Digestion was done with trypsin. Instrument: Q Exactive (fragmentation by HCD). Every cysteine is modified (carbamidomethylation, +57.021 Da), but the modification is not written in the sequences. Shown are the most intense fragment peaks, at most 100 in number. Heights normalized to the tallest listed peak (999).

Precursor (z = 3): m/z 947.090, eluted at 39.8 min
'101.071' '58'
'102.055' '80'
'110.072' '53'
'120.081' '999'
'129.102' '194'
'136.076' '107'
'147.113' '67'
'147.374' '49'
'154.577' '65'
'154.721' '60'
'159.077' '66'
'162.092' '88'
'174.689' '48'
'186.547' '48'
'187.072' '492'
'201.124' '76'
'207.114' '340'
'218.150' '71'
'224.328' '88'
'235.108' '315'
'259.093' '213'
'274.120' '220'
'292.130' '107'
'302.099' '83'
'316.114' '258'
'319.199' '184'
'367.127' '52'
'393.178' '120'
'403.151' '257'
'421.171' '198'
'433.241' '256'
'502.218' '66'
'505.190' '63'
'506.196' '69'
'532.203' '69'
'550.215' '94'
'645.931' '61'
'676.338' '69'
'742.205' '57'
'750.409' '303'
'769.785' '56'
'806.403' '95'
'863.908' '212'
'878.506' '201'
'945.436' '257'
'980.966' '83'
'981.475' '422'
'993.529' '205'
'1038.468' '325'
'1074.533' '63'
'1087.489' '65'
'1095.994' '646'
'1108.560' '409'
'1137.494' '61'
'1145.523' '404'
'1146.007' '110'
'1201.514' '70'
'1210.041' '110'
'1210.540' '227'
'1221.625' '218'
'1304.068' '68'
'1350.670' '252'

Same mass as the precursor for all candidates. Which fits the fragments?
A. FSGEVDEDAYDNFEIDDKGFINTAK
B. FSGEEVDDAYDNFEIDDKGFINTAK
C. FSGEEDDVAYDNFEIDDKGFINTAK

B; FSGEEVDDAYDNFEIDDKGFINTAK. Compare the matched b and y ions: 19 for A, 22 for B and 20 for C.

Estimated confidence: firm
Explained peaks:
Imm-E 102.055
Imm-F 120.081
y1-H2O 129.102
Imm-Y 136.076
y1 147.113
internal GE-CO 159.077
internal GE 187.072
y2-NH3 201.124
a2 207.114
y2 218.150
b2 235.108
internal EE 259.093
b3-H2O 274.120
b3 292.130
internal DDA 302.099
internal GEE 316.114
y3 319.199
a4 393.178
b4 421.171
y4 433.241
b5-H2O 532.203
b5 550.215
y7 750.409
y14++ 806.403
y15++ 863.908
y8 878.506
y16++ 945.436
y17++ 980.966
y9 993.529
y18++ 1038.468
y19-NH3++ 1087.489
y19++ 1095.994
y10 1108.560
y20++ 1145.523
y21-NH3++ 1201.514
y21++ 1210.041
y21++ 13C 1210.540
y11 1221.625
y12 1350.670